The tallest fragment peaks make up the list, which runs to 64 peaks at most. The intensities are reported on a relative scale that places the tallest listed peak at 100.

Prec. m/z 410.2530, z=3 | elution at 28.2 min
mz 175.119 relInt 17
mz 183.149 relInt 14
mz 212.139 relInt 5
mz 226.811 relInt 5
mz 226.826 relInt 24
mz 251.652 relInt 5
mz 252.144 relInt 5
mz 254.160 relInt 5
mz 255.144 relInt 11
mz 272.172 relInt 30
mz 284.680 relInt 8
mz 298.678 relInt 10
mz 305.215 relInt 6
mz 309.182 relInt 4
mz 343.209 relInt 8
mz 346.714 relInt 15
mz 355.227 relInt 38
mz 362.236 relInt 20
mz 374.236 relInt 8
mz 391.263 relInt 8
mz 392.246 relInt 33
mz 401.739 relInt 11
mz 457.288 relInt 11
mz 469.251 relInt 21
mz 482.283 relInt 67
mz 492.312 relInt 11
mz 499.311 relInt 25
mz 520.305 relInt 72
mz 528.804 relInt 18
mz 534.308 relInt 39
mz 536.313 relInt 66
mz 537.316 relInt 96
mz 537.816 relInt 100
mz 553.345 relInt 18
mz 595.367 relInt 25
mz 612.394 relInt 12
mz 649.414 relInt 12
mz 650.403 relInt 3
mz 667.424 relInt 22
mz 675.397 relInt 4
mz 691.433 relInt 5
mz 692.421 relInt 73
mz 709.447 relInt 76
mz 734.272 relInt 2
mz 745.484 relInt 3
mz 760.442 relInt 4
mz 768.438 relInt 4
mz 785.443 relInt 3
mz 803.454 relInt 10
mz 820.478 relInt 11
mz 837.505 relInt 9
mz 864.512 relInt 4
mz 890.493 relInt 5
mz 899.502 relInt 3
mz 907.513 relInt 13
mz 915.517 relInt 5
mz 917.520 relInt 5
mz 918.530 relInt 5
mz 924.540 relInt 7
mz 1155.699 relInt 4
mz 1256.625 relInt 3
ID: (tmtpro)-SQPIARPR
Match probability: 99%
PTMs: a TMTpro tag on the N-terminus | Calculated monoisotopic mass: 1227.7372 Da | Matched intensity: 46% | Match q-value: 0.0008 | Neutral mass: 1227.737 Da | Stretches of unproven order: A5-R6
Fragment annotation: y1+ at 175.119; y2-H2O+ at 254.160; y2-NH3+ at 255.144; y2+ at 272.172; whole tag at 305.215; y6-NH3++ at 346.714; y6++ at 355.227; b1+ at 392.246; y4-NH3+ at 482.283; a2+ at 492.312; y4+ at 499.311; b2+ at 520.305; y5-NH3+ at 595.367; y5+ at 612.394; y6-NH3+ at 692.421; y6+ at 709.447; y7-NH3+ at 820.478; y7+ at 837.505

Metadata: The enzyme used for digestion was trypsin. The instrument used was Orbitrap Fusion Lumos.